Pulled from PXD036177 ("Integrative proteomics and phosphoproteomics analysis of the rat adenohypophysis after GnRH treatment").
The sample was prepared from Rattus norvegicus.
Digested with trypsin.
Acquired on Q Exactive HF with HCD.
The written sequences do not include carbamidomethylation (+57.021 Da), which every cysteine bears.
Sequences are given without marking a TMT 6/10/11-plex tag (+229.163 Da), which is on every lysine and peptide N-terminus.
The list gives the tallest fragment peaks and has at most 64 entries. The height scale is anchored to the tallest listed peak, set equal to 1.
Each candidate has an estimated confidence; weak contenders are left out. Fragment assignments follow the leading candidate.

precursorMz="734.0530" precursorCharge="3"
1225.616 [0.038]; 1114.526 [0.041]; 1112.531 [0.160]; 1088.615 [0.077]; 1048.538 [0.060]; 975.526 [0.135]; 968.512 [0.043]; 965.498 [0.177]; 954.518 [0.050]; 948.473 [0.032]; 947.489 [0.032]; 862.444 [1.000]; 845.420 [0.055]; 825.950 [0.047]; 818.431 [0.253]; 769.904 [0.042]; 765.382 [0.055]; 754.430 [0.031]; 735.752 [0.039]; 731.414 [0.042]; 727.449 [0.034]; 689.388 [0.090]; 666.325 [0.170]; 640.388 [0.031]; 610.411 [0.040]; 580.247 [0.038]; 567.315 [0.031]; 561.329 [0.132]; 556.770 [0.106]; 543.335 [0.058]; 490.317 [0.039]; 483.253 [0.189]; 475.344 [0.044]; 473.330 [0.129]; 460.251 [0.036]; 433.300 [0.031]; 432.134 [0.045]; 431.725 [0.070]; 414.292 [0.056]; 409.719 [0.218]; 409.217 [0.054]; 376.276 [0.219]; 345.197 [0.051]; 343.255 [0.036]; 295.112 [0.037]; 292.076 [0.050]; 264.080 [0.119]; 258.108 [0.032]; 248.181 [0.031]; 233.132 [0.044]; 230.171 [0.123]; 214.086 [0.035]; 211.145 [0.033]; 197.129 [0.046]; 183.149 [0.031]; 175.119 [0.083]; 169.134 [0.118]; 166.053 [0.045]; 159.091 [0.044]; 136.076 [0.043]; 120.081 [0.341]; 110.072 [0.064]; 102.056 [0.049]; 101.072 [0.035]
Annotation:
Imm-Q 101.072
Imm-E 102.056
Imm-F 120.081
PV-CO internal 169.134
y(1) 175.119
LP-CO internal 183.149
PV internal 197.129
LP internal 211.145
cleaved tag 230.171
QE internal 258.108
FM(+15.99) internal 295.112
b(1) 343.255
y(3) 409.217
b(2) 414.292
y(8)^2 431.725
b(3) 561.329
y(6) 666.325
b(4) 689.388
b(5)-CH4SO 754.430
y(7) 765.382
b(5) 818.431
y(8)-NH3 845.420
y(8) 862.444
b(6)-H2O 947.489
b(6)-NH3 948.473
b(6) 965.498
y(9) 975.526
b(7)-CH4SO 1048.538
y(10) 1088.615
b(7) 1112.531
b(8) 1225.616
Plausible peptides:
#1 LAM(+15.99)QEFM(+15.99)ILPVGAESFR, confident, 99%
Formula: C96[13C]4H159N22[15N]O28S2; Monoisotopic mass: 2199.1271 Da; Mass error: +4.6 ppm; Protein match: Gamma-enolase (Eno2, P07323); Location: 163-179